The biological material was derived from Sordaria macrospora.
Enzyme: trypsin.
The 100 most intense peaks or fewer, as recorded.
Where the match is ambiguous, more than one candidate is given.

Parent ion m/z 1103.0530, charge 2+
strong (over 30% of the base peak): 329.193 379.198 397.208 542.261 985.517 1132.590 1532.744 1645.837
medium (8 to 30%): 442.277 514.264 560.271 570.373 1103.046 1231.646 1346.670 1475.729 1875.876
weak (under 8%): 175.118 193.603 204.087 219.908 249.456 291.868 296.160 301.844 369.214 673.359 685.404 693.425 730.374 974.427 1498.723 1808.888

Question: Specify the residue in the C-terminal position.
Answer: R, arginine.

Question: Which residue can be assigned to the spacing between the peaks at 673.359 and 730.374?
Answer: The interval measures 57.015 and matches glycine (G), residue mass 57.021.

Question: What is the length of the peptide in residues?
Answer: The peptide is 20 residues long.

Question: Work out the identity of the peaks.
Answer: y1 = 175.118, y3 = 329.193, y4 = 442.277, y5 = 570.373, y6 = 685.404, y9 = 985.517, y10 = 1132.590, y11 = 1231.646, y12 = 1346.670, y13 = 1475.729, y14 = 1532.744, y15 = 1645.837, y16 = 1808.888, b3 = 296.160, b4 = 397.208, b5 = 560.271, b6 = 673.359, b7 = 730.374, b4-H2O = 379.198, b5-H2O = 542.261, a4 = 369.214, prec²⁺ = 1103.046

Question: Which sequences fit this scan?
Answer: [Gln->pyro-Glu]-QLATYIGEDVFGGWDKLPGR (99%)

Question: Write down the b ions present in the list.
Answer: b3, b4, b5, b6 and b7.